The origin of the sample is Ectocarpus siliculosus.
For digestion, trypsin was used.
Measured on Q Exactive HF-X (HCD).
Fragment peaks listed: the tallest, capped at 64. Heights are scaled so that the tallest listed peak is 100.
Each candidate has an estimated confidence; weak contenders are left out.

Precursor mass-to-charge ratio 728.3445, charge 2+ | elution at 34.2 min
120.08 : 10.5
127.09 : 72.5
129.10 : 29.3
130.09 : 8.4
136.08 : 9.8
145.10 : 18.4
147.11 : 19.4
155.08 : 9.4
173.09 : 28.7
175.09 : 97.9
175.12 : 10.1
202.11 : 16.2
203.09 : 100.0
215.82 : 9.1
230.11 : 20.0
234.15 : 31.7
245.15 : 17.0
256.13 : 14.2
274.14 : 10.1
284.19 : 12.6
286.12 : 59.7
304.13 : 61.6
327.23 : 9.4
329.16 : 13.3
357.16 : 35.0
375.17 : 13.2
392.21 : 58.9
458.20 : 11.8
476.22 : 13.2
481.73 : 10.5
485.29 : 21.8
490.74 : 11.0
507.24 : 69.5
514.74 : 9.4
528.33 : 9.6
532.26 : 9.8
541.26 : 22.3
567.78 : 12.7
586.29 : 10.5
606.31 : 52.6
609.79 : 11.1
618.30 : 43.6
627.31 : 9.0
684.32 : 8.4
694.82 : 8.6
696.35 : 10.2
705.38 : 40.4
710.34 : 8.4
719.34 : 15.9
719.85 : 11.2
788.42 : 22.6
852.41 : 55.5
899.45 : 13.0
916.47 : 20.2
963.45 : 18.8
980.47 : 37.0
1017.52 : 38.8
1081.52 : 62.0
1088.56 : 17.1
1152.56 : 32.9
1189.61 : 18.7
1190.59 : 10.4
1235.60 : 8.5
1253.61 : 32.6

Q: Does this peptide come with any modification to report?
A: Yes; oxidation on M7.

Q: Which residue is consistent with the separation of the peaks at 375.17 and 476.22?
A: It works out to 101.05, which fits threonine (T) (residue mass 101.05).

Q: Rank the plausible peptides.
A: AMTATQM[+15.9949]VVDGTSK (prob. 99%)

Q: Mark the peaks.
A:
mz,ion
147.11,y1
234.15,y2
392.21,y4
507.24,y5
606.31,y6
705.38,y7
852.41,y8
980.47,y9
490.74,y9^2
1081.52,y10
541.26,y10^2
1152.56,y11
1253.61,y12
627.31,y12^2
203.09,b2
304.13,b3
375.17,b4
476.22,b5
129.10,y1-H2O
130.09,y1-NH3
788.42,y8-CH4SO
916.47,y9-CH4SO
963.45,y9-NH3
481.73,y9-H2O^2
1017.52,y10-CH4SO
532.26,y10-H2O^2
1088.56,y11-CH4SO
567.78,y11-H2O^2
1189.61,y12-CH4SO
1235.60,y12-H2O
618.30,y12-H2O^2
684.32,y13-NH3^2
286.12,b3-H2O
357.16,b4-H2O
458.20,b5-H2O
175.09,a2
696.35,p-CH4SO^2
719.34,p-H2O^2
145.10,TA-CO internal
155.08,TA-H2O internal
173.09,TA internal
230.11,TQ internal
256.13,TAT-H2O internal
274.14,TAT internal

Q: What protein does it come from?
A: Glyceraldehyde-3-phosphate dehydrogenase (GAP, D7FSU9), residues 222 to 235.

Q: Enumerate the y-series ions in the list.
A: y1, y2, y4, y5, y6, y7, y8, y9, y10, y11 and y12.

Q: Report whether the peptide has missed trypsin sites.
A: Zero missed sites.